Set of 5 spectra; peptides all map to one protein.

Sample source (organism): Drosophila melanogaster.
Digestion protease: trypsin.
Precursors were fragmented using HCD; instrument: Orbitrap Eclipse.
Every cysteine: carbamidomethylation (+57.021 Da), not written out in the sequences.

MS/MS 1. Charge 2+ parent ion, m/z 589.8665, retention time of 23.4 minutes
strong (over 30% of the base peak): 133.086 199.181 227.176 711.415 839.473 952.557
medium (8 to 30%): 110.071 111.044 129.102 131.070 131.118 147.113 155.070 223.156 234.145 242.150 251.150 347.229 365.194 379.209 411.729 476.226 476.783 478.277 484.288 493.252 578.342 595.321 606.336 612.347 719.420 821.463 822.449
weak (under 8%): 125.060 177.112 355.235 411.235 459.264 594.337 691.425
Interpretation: LLLQVQHISK
Confidence: secure, 99%
Peak annotations: 110.071 (Imm-H); 129.102 (y1-H2O); 147.113 (y1); 199.181 (a2); 223.156 (internal HI-CO); 227.176 (b2); 234.145 (y2); 242.150 (internal LQ); 251.150 (internal HI); 347.229 (y3); 355.235 (internal LLQ); 365.194 (internal VQH); 379.209 (internal QHI); 411.235 (y7-H2O²⁺); 411.729 (y7-NH3²⁺); 476.783 (y8²⁺); 478.277 (internal VQHI); 484.288 (y4); 493.252 (internal QVQH); 594.337 (y5-H2O); 595.321 (y5-NH3); 612.347 (y5); 711.415 (y6); 821.463 (y7-H2O); 822.449 (y7-NH3); 839.473 (y7); 952.557 (y8)

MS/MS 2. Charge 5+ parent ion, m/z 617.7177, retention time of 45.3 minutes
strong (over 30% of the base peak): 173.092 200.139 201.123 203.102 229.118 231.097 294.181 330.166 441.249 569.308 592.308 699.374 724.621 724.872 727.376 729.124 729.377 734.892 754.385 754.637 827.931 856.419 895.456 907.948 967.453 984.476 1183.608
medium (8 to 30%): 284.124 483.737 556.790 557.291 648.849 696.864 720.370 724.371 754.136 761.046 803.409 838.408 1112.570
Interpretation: ATEVIYKNTLHCWATIAKQEGTGAFFK
Confidence: secure, 99%
Peak annotations: 173.092 (b2); 200.139 (internal AK); 201.123 (internal EV-CO); 203.102 (internal TE-CO); 229.118 (internal EV); 231.097 (internal TE); 284.124 (b3-H2O); 294.181 (y2); 330.166 (internal TEV); 441.249 (y3); 483.737 (y9-H2O²⁺); 556.790 (y10²⁺); 557.291 (y10²⁺+i); 569.308 (y5); 592.308 (y11²⁺); 648.849 (y12²⁺); 699.374 (y13²⁺); 727.376 (y7); 734.892 (y14²⁺); 803.409 (y21³⁺); 827.931 (y15²⁺); 838.408 (y8-H2O); 856.419 (y8); 895.456 (y23³⁺); 907.948 (y16²⁺); 967.453 (y9-NH3); 984.476 (y9); 1112.570 (y10); 1183.608 (y11)

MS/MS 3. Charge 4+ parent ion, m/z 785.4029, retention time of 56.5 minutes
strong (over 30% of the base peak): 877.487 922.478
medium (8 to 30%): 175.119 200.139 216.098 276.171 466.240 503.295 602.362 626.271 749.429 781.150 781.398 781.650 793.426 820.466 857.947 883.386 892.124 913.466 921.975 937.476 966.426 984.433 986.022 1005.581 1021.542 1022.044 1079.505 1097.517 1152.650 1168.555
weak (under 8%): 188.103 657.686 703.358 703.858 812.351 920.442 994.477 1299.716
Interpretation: NTLHCWATIAKQEGTGAFFKGAFSNILR
Confidence: secure, 99%
Peak annotations: 175.119 (y1); 188.103 (a2); 200.139 (internal AK); 216.098 (b2); 276.171 (internal FK); 466.240 (b4); 503.295 (y9²⁺); 602.362 (y5); 626.271 (b5); 657.686 (y18³⁺); 703.358 (y25⁴⁺); 703.858 (b12-H2O²⁺); 749.429 (y6); 781.150 (prec-NH3⁴⁺); 781.398 (prec-NH3⁴⁺+i); 781.650 (prec-NH3⁴⁺+2i); 793.426 (y15²⁺); 812.351 (b6); 820.466 (y7); 857.947 (y16²⁺); 877.487 (y8); 883.386 (b7); 913.466 (y17-NH3²⁺); 920.442 (b17²⁺); 921.975 (y17²⁺); 922.478 (y17²⁺+i); 937.476 (y25³⁺); 966.426 (b8-H2O); 984.433 (b8); 986.022 (y18²⁺); 1005.581 (y9); 1021.542 (y19²⁺); 1022.044 (y19²⁺+i); 1079.505 (b9-H2O); 1097.517 (b9); 1152.650 (y10); 1168.555 (b10); 1299.716 (y11)

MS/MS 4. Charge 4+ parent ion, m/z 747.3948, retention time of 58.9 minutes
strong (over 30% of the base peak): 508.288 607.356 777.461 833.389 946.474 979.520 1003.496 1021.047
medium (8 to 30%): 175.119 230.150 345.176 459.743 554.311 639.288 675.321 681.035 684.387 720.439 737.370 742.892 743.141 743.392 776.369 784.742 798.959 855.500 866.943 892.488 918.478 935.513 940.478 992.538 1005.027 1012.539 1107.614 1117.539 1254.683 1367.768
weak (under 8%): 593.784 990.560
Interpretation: GGQREFTGLGNCLTKIFKSDGIVGLYR
Confidence: secure, 99%
Peak annotations: 175.119 (y1); 230.150 (internal TK); 508.288 (y4); 554.311 (y10²⁺); 607.356 (y5); 639.288 (b12²⁺); 675.321 (b6); 681.035 (y18³⁺); 684.387 (y12²⁺); 720.439 (y6); 737.370 (b20³⁺); 742.892 (prec-H2O⁴⁺); 743.141 (prec-NH3⁴⁺); 743.392 (prec-NH3⁴⁺+i); 776.369 (b7); 777.461 (y7); 798.959 (y14²⁺); 833.389 (b8); 855.500 (y15²⁺); 866.943 (b16²⁺); 892.488 (y8); 918.478 (a9); 935.513 (y16²⁺); 940.478 (b17²⁺); 946.474 (b9); 979.520 (y9); 992.538 (y17²⁺); 1003.496 (b10); 1012.539 (y18-NH3²⁺); 1021.047 (y18²⁺); 1107.614 (y10); 1117.539 (b11); 1254.683 (y11); 1367.768 (y12)

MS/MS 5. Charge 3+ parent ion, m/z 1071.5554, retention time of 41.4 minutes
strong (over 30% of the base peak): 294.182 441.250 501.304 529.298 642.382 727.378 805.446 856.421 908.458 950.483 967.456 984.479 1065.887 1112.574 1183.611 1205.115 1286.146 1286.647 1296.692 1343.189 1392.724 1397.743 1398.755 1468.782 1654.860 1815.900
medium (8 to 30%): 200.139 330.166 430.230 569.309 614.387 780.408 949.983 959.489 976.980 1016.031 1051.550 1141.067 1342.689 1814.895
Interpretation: KATEVIYKNTLHCWATIAKQEGTGAFFK
Confidence: secure, 99%
Peak annotations: 200.139 (b2); 294.182 (y2); 330.166 (internal TEV); 430.230 (b4); 441.250 (y3); 501.304 (a5); 529.298 (b5); 569.309 (y5); 614.387 (a6); 642.382 (b6); 727.378 (y7); 805.446 (b7); 856.421 (y8); 908.458 (b15²⁺); 949.983 (b16-H2O²⁺); 950.483 (b16-NH3²⁺); 967.456 (y9-NH3); 984.479 (y9); 1065.887 (prec-NH3³⁺); 1112.574 (y10); 1183.611 (y11); 1286.146 (y22²⁺); 1286.647 (y22²⁺+i); 1296.692 (y12); 1342.689 (y23²⁺); 1343.189 (y23²⁺+i); 1397.743 (y13); 1398.755 (y13+i); 1468.782 (y14); 1654.860 (y15); 1814.895 (y16); 1815.900 (y16+i)

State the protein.
ADP,ATP carrier protein (sesB, Q26365).

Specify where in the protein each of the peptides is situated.
LLLQVQHISK (49-58), GGQREFTGLGNCLTKIFKSDGIVGLYR (163-189), KATEVIYKNTLHCWATIAKQEGTGAFFK (259-286), ATEVIYKNTLHCWATIAKQEGTGAFFK (260-286), NTLHCWATIAKQEGTGAFFKGAFSNILR (267-294).

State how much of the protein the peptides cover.
Residue count: 73 covered of 312 total (23%).